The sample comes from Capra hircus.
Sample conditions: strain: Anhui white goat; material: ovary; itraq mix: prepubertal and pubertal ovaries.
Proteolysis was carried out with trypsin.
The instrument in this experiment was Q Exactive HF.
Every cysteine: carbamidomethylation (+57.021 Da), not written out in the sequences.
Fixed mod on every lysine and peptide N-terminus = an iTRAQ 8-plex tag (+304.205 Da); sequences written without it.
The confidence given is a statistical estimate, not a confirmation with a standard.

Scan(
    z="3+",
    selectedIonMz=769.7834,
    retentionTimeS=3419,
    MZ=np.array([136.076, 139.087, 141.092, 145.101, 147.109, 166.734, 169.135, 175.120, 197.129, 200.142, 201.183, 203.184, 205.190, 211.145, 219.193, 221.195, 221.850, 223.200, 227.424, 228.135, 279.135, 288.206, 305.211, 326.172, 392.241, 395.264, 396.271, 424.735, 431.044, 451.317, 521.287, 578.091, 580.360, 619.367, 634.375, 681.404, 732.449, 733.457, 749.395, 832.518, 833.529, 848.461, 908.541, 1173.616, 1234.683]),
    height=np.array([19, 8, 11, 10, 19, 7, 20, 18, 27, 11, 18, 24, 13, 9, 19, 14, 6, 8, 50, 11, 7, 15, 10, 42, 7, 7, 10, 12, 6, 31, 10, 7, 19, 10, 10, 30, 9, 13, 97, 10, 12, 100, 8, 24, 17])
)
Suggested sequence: SELDVPVEILNITEK
Confidence in the match: good
Could also be: none in contention
Precursor error: +3.9 ppm | Explained intensity: 46% | Cleavages seen: 10 of 14 | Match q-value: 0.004 | Neutral mass: 2306.328 Da
Labelled peaks: 305.211 [cleaved tag], 326.172 [internal PVE], 392.241 [b1], 451.317 [y1], 521.287 [b2], 580.360 [y2], 634.375 [b3], 681.404 [y3], 749.395 [b4], 848.461 [b5], 908.541 [y5], 1173.616 [b8]